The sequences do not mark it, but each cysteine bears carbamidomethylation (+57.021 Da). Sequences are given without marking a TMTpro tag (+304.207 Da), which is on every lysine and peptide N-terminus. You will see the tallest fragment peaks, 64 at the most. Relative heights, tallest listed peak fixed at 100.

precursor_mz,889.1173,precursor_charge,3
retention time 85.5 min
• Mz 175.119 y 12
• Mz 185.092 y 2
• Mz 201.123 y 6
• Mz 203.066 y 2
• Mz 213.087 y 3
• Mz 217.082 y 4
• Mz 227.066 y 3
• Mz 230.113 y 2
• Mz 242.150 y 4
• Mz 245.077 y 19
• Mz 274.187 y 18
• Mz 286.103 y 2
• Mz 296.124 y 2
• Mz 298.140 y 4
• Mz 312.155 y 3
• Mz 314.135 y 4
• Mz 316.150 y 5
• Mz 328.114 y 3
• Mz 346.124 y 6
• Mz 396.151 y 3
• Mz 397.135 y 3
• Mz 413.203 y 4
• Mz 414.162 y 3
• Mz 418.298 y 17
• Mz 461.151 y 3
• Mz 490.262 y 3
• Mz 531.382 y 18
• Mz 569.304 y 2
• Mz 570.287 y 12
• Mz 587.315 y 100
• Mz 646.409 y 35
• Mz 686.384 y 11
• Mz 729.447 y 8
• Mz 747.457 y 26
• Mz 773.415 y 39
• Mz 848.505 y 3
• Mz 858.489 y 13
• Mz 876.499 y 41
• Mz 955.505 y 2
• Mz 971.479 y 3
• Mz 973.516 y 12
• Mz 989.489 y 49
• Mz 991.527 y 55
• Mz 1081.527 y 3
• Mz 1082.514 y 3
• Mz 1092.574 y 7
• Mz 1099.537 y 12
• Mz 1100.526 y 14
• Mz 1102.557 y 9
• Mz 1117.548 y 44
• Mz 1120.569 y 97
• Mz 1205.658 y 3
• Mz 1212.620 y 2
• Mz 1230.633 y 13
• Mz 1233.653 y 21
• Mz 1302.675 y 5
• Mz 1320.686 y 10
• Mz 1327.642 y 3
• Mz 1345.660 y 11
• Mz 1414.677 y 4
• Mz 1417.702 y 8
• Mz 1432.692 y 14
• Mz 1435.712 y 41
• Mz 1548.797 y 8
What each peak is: y1 (175.119), y2 (274.187), y4 (490.262), y5 (587.315), y6 (686.384), y7 (773.415), y9 (989.489), y10 (1117.548), y11 (1230.633), y12 (1345.660), y13 (1432.692), b1 (418.298), b2 (531.382), b3 (646.409), b4 (747.457), b5 (876.499), b6 (991.527), b7 (1120.569), b8 (1233.653), b9 (1320.686), b10 (1435.712), b11 (1548.797), y5-H2O (569.304), y5-NH3 (570.287), y9-H2O (971.479), y10-H2O (1099.537), y10-NH3 (1100.526), y11-H2O (1212.620), y12-H2O (1327.642), y13-H2O (1414.677), b4-H2O (729.447), b5-H2O (858.489), b6-H2O (973.516), b7-H2O (1102.557), b9-H2O (1302.675), b10-H2O (1417.702), a5 (848.505), a7 (1092.574), a8 (1205.658), internal-PS (185.092), internal-LS (201.123), internal-SD (203.066), internal-DT (217.082), internal-ED-H2O (227.066), internal-QT (230.113), internal-IQ (242.150), internal-ED (245.077), internal-PSE-H2O (296.124), internal-LSD-H2O (298.140), internal-PSE (314.135), internal-LSD (316.150), internal-DTE-H2O (328.114), internal-DTE (346.124), internal-VPSE (413.203), internal-DTED (461.151)
Candidate sequences: {"LLDTEDELSDIQTDSVPSEVR": "99%"}
Modified residues: only the fixed ones
Chemical formula: C106[13C]7H186N26[15N]2O45
Precursor mass error: -0.1 ppm
Explained intensity: 97%
Cleavages seen: 18 of 20

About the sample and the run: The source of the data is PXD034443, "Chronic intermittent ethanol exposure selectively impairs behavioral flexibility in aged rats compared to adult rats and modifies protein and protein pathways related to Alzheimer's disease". This one is from Rattus norvegicus. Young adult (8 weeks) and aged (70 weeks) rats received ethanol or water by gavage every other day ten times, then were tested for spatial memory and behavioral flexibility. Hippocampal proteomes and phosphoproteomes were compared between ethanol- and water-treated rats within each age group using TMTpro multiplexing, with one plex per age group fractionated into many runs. Experimental condition: material: hippocampus; time: aged (70 weeks old at start); tmt mix: ethanol gavage and water gavage rats; fraction: 7. The proteins underwent trypsin digestion. Instrument | Q Exactive HF.